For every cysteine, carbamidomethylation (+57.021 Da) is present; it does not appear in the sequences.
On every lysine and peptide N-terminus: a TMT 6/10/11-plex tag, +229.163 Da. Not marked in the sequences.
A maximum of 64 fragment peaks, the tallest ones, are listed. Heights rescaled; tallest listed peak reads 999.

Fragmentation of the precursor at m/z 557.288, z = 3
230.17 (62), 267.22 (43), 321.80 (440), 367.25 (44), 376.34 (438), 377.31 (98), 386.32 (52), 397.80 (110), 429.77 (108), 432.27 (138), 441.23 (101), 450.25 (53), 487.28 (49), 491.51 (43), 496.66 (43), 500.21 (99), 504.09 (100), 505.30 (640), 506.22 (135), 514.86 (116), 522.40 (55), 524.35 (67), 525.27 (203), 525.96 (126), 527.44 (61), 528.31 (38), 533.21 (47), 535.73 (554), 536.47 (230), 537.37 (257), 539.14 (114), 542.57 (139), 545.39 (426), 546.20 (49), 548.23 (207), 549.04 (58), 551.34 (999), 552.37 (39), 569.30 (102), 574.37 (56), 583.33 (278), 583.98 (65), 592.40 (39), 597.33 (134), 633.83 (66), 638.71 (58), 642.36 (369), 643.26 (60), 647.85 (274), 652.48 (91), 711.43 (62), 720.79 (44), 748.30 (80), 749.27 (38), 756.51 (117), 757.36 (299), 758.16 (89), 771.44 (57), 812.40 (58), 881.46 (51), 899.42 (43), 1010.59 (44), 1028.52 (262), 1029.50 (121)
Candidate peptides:
1. HTEGGTSEHEK: 0.99
Formula: C64[13C]8H114N18[15N]2O25; Calculated mass: 1668.8473 Da; Intensity explained: 61%; Backbone bonds with an ion: 8 of 10; Taxon: Rattus norvegicus; Precursor neutral mass: 1668.842 Da; Stretches of unproven order: T2-E3
Fragment matches:
230.17 62 n/a
267.22 43 n/a
321.80 440 y3²⁺
367.25 44 b1
376.34 438 y1
377.31 98 y1 M+1
386.32 52 y4²⁺
397.80 110 b6-H2O²⁺
429.77 108 y5²⁺
432.27 138 b10³⁺
441.23 101 b7-H2O²⁺
450.25 53 n/a
487.28 49 y2-H2O
491.51 43 n/a
496.66 43 n/a
500.21 99 n/a
504.09 100 n/a
505.30 640 y2
506.22 135 y2 M+1
514.86 116 b8²⁺
522.40 55 n/a
524.35 67 n/a
525.27 203 n/a
525.96 126 n/a
527.44 61 n/a
528.31 38 n/a
533.21 47 n/a
535.73 554 n/a
536.47 230 n/a
537.37 257 y8²⁺
539.14 114 n/a
542.57 139 n/a
545.39 426 n/a
546.20 49 n/a
548.23 207 n/a
549.04 58 n/a
551.34 999 parent-H2O³⁺
552.37 39 n/a
569.30 102 a3
574.37 56 b9-H2O²⁺
583.33 278 b9²⁺
583.98 65 n/a
592.40 39 n/a
597.33 134 b3
633.83 66 n/a
638.71 58 n/a
642.36 369 y3
643.26 60 y3 M+1
647.85 274 b10²⁺
652.48 91 y10²⁺
711.43 62 b5
720.79 44 n/a
748.30 80 n/a
749.27 38 n/a
756.51 117 n/a
757.36 299 n/a
758.16 89 n/a
771.44 57 y4
812.40 58 b6
881.46 51 b7-H2O
899.42 43 b7
1010.59 44 b8-H2O
1028.52 262 b8
1029.50 121 b8 M+1

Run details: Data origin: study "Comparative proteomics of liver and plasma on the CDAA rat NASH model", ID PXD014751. Source species: Rattus norvegicus. Sample conditions: strain: Han Wistar (RjHan:WI); time: 12 weeks on diet; diet: CDAA and CSAA animals mixed in one TMT plex. The peptides result from digestion with trypsin. These are CID spectra acquired on Orbitrap Fusion Lumos. Low-resolution MS/MS; allow 0.5 m/z on fragment masses.